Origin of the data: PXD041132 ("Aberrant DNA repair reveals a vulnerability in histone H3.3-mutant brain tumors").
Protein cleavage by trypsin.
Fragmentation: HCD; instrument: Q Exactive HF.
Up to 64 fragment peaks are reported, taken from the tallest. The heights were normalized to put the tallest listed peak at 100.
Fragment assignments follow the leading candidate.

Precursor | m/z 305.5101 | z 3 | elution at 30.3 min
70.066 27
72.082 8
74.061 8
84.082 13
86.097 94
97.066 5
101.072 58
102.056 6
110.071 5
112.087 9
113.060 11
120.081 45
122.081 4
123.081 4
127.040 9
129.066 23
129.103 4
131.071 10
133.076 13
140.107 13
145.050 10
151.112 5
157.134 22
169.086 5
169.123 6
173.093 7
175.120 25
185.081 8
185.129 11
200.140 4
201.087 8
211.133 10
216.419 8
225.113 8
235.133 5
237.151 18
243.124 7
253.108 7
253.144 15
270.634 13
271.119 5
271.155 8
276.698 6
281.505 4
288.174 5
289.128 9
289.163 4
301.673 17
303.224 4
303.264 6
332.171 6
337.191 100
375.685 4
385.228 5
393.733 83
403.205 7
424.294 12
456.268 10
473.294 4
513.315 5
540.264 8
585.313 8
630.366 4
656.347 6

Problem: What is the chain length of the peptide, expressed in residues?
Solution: Residue count: 9.

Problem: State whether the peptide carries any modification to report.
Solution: None.

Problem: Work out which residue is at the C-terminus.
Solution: Arginine, symbol R.

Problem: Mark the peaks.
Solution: [(337.19, "y6++"), (86.10, "L/I immonium"), (393.73, "y7++"), (101.07, "a2"), (175.12, "y1"), (129.07, "b2"), (157.13, "internal AL-CO"), (237.15, "y4++"), (301.67, "y5++"), (185.13, "internal AL"), (456.27, "y4-NH3"), (112.09, "R-NH3 immonium"), (585.31, "y5-NH3"), (201.09, "internal AE"), (173.09, "internal AE-CO"), (656.35, "y6-NH3"), (102.06, "E immonium"), (385.23, "y3-NH3"), (473.29, "y4")]

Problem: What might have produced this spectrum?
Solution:
1. GALAEAARR	very strong

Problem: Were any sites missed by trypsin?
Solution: 1 found, after R8.

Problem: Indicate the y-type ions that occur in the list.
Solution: y1, y4, y5, y6 and y7.